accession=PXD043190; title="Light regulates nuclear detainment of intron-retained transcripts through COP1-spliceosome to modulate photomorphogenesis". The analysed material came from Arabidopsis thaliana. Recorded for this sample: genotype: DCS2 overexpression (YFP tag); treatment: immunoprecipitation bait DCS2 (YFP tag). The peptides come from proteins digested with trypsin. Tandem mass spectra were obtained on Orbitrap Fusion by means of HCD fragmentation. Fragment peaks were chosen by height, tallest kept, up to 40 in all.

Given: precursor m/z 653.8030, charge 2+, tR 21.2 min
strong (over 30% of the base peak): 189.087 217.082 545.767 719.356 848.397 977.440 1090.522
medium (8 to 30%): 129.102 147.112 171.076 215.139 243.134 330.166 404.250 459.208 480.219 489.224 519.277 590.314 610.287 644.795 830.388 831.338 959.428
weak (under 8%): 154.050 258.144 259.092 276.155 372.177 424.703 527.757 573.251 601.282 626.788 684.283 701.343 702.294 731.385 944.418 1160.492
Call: SELEEEADKEK
Posterior probability: 99%
Molecular formula: C53H87N13O25; Calculated monoisotopic mass: 1305.5936 Da; Mass error: -1.7 ppm; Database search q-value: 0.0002; Protein match: DEAD-box ATP-dependent RNA helicase 35 (RH35, Q9LU46); Residues: 36-46; Protein's organism: Arabidopsis thaliana; Measured neutral mass: 1305.591 Da; Peptide ends: one end was not made by the enzyme; Residues whose order the peaks leave open: none
Ion assignments:
y1	147.112
y2	276.155
y3	404.250
y4	519.277
y5	590.314
y6	719.356
y7	848.397
y7^2	424.703
y8	977.440
y8^2	489.224
y9	1090.522
y9^2	545.767
y10^2	610.287
b2	217.082
b3	330.166
b4	459.208
b10	1160.492
y1-H2O	129.102
y2-H2O	258.144
y6-H2O	701.343
y7-H2O	830.388
y8-H2O	959.428
y8-H2O^2	480.219
y10-H2O^2	601.282
a2	189.087
prec-H2O^2	644.795
int EL-CO	215.139
int EL	243.134
int EE	259.092
int ELE	372.177